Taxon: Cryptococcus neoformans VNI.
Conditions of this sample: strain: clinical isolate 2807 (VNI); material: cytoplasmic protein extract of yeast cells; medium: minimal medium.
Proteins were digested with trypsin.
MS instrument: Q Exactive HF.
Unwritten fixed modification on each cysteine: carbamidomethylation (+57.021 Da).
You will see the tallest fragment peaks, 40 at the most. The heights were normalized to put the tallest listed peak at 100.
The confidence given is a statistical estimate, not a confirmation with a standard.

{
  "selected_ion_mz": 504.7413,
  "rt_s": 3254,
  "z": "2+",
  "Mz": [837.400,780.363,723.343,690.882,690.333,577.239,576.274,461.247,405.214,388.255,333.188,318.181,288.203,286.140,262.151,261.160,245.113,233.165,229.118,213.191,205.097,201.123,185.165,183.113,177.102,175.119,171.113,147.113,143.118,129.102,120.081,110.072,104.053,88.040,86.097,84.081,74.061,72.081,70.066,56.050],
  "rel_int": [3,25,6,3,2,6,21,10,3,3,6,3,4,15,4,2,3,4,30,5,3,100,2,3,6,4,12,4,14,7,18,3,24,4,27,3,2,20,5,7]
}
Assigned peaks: y1 175.12, y2 262.15, y3 333.19, y4 461.25, y5 576.27, y6 723.34, y7 780.36, b2 229.12, b3 286.14, a1 88.04, a2 201.12, internal LG-28 143.12, internal LG 171.11, internal GF-28 177.10, internal GF 205.10, internal LGF 318.18, imm L/I 86.10, imm F 120.08
Peptide call: DLGFDQASR, 0.99
Elemental formula: C42H65N13O16
Monoisotopic mass: 1007.4672 Da
Explained intensity: 72%
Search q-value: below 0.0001
From protein: Adenylyl-sulfate kinase (CNAG_02202, J9VMZ3)
Species: Cryptococcus neoformans
Measured neutral mass: 1007.468 Da
Order not fixed by the main ion series: D1-L2